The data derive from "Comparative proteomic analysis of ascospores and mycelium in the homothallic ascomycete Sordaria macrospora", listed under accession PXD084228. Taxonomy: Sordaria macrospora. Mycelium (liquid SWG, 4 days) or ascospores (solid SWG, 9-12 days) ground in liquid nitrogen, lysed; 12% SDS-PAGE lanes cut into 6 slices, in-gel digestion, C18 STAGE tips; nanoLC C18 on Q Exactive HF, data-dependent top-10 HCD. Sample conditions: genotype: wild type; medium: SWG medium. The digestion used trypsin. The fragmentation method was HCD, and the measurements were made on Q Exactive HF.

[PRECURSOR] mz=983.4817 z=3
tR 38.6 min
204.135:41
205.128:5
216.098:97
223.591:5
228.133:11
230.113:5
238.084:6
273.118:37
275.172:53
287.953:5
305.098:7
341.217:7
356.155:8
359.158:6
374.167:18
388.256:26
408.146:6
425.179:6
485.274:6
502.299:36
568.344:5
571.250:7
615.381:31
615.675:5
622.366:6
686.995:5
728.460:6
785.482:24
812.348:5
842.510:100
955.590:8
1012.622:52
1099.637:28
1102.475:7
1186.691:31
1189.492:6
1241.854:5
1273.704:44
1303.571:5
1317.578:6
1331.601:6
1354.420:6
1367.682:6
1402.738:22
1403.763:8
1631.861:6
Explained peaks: 204.135 is y2 | 275.172 is y3 | 388.256 is y4 | 502.299 is y5 | 615.381 is y6 | 728.460 is y7 | 785.482 is y8 | 842.510 is y9 | 955.590 is y10 | 1012.622 is y11 | 1099.637 is y12 | 1186.691 is y13 | 1273.704 is y14 | 1402.738 is y15 | 1631.861 is y17 | 216.098 is b2 | 273.118 is b3 | 374.167 is b4 | 1189.492 is b12 | 1317.578 is b13 | 485.274 is y5-NH3 | 356.155 is b4-H2O | 571.250 is b6-H2O | 1102.475 is b23-NH3(2+) | 228.133 is int(LN) | 230.113 is int(QT) | 341.217 is int(LLN) | 359.158 is int(TQE)
Candidate: SQGTSQTSSSHTQTQESSSGLGGLLNIAGK
Estimated confidence: 0.99
Competing matches: -
PTMs: none; Intensity explained: 88%; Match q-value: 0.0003; Protein's organism: Sordaria macrospora